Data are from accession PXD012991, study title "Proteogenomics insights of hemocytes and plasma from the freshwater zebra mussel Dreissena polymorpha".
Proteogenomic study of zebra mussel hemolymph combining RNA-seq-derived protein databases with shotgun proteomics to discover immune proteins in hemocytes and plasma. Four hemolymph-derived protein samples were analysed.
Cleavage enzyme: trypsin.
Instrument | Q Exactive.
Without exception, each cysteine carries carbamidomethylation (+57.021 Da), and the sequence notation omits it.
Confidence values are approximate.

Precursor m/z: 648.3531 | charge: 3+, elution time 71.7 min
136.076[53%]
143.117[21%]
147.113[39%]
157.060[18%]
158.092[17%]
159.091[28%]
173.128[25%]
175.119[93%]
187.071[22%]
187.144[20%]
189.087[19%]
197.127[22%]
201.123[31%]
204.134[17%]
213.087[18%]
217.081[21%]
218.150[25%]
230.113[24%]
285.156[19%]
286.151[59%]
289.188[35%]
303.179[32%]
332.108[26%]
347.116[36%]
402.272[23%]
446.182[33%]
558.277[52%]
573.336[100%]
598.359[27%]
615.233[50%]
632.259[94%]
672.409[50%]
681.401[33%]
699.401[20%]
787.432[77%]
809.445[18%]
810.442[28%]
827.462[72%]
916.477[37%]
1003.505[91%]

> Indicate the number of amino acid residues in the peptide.
19 residues in total.

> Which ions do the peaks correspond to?
- 573.336: y6
- 1003.505: y10
- 787.432: y8
- 827.462: b8
- 672.409: y7
- 147.113: y1
- 916.477: y9
- 289.188: y3
- 681.401: b7-H2O
- 201.123: y2-NH3
- 810.442: b8-NH3
- 598.359: b6
- 332.108: SED internal
- 218.150: y2
- 230.113: TQ internal
- 402.272: y4
- 187.071: b2
- 217.081: SE internal
- 699.401: b7
- 189.087: SE-CO internal
- 285.156: GNL internal
- 809.445: b8-H2O

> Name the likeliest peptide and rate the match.
ADLKGLTQISEDVGNLAAK
ID confidence: 0.99

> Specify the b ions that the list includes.
b2, b6, b7 and b8.

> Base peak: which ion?
For m/z 573.336, the assignment is y6: the last 6 residues (GNLAAK), charge 1+.